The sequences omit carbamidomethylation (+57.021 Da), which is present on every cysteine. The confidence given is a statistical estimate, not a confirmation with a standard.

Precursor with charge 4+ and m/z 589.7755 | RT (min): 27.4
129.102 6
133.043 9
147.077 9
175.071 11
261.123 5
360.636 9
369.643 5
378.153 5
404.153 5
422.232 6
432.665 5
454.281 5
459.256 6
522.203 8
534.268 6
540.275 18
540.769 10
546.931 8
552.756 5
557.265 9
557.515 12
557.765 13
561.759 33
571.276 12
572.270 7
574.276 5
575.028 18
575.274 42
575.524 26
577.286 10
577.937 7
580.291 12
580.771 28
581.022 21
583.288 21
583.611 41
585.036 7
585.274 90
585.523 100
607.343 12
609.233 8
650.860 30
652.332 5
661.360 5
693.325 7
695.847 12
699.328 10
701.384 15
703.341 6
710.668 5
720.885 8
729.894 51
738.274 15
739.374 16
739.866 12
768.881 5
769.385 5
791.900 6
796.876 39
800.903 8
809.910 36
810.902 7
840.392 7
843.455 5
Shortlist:
* PYTCSECGTSFRQGSALIGHK (very likely)
Modifications: only the fixed ones
Molecular formula: C99H154N30O33S2
Monoisotopic mass: 2355.0736 Da
Mass error: -0.3 ppm
Matched intensity: 46%
Backbone bonds with an ion: 9 of 20
Residues the ladder does not order: P1-Y2, T3-C4, F11-L17, I18-K21
Peak labels: 129.102 is y1-H2O | 133.043 is immonium C(cam) | 261.123 is b2 | 454.281 is y4 | 522.203 is b4 | 540.275 is y15+++ | 583.288 is y16+++ | 585.274 is p-H2O++++ | 585.523 is p-NH3++++ | 607.343 is y11++ | 609.233 is b5 | 650.860 is y12++ | 699.328 is y19+++ | 701.384 is y13++ | 720.885 is y14-H2O++ | 729.894 is y14++ | 738.274 is b6 | 800.903 is y15-H2O++ | 809.910 is y15++

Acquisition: Experimental condition: run type: standard. MS2 fragmentation method: HCD. Source: synthetic peptides.